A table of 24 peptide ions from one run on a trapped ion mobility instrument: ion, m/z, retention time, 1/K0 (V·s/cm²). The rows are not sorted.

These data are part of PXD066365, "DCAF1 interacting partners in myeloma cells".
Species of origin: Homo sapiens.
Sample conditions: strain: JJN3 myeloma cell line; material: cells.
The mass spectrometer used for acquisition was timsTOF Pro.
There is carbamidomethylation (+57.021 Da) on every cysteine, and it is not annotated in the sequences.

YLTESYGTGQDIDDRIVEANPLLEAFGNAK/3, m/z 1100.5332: 106.6 min, 1/K0 1.083
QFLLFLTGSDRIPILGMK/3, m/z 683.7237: 109.9 min, 1/K0 0.965
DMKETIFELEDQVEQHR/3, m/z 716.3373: 94.9 min, 1/K0 0.928
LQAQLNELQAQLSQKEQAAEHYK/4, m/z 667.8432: 82.3 min, 1/K0 0.860
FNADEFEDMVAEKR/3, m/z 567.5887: 81.1 min, 1/K0 0.838
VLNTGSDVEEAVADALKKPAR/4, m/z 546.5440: 85.0 min, 1/K0 0.832
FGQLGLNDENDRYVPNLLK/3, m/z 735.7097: 91.1 min, 1/K0 0.937
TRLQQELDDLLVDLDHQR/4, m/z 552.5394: 102.3 min, 1/K0 0.840
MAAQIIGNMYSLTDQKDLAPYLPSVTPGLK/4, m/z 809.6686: 107.0 min, 1/K0 1.028
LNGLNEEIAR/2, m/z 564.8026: 52.5 min, 1/K0 0.866
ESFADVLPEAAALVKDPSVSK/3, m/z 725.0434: 100.3 min, 1/K0 0.986
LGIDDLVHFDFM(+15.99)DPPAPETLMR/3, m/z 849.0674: 110.0 min, 1/K0 0.947
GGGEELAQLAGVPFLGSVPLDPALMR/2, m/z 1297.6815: 114.5 min, 1/K0 1.342
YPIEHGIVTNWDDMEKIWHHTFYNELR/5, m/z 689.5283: 104.1 min, 1/K0 0.936
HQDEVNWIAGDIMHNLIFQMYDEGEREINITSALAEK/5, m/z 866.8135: 117.5 min, 1/K0 1.027
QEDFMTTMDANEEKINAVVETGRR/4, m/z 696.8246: 89.4 min, 1/K0 0.939
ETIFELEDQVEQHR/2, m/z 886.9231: 85.0 min, 1/K0 1.075
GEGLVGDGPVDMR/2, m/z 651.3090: 63.5 min, 1/K0 0.915
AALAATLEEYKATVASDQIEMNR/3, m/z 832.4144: 91.2 min, 1/K0 1.068
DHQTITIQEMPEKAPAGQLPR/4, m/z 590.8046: 67.0 min, 1/K0 0.849
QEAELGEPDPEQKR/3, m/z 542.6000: 39.0 min, 1/K0 0.849
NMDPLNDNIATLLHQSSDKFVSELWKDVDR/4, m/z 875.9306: 111.6 min, 1/K0 1.065
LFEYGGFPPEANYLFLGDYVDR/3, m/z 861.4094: 112.6 min, 1/K0 0.958
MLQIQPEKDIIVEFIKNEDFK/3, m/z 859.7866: 104.9 min, 1/K0 1.026